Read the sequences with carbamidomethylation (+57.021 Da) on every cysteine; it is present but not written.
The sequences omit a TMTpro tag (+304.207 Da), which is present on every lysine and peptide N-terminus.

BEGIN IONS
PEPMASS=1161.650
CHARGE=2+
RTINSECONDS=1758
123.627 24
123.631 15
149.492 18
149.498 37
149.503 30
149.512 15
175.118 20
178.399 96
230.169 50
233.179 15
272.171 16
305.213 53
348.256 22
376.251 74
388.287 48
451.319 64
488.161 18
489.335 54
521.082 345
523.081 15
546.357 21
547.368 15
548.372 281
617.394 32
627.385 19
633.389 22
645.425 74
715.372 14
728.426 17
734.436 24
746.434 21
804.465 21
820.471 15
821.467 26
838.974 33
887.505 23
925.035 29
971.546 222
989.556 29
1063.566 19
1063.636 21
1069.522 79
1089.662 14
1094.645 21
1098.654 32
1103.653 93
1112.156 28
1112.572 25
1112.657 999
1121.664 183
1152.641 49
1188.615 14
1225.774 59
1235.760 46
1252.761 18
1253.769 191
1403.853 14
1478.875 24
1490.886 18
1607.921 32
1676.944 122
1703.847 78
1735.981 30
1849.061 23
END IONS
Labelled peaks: {"305.21": "tag ion", "348.26": "a1", "376.25": "b1", "451.32": "y1", "489.34": "b2", "546.36": "b3", "548.37": "y2", "617.39": "y3-H3PO4", "627.39": "b7++", "633.39": "b4", "715.37": "y3", "734.44": "b5", "746.43": "y4-H3PO4", "804.47": "b10++", "821.47": "b6", "838.97": "b11-H3PO4++", "887.51": "b12-H3PO4++", "925.04": "y12-H3PO4++", "971.55": "y6-H3PO4", "1069.52": "y6", "1112.66": "parent-H3PO4++", "1152.64": "parent-H2O++", "1225.77": "a7", "1235.76": "b7-H2O", "1253.77": "b7", "1403.85": "y7-H3PO4", "1478.88": "b9", "1490.89": "y8-H3PO4", "1607.92": "b10", "1676.94": "b11-H3PO4", "1735.98": "y11-H3PO4", "1849.06": "y12-H3PO4"}
Peptide candidates: {"AIGSTSKPQES[Phospho]PK": "99%"}
Chemical formula: C80[13C]21H172N19[15N]6O33P
Calculated mass: 2321.2814 Da
Matched intensity: 65%
Bonds covered: 11 of 12
Protein match: DNA repair protein XRCC1 (XRCC1, P18887)
Taxon: Homo sapiens

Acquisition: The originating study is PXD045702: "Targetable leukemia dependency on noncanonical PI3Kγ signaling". The sample under study is from Homo sapiens. Sample details: extract: phosphopeptide enrichment (Fe-NTA). Protein cleavage by trypsin. The instrument in this experiment was Orbitrap Fusion Lumos; ions were fragmented by HCD.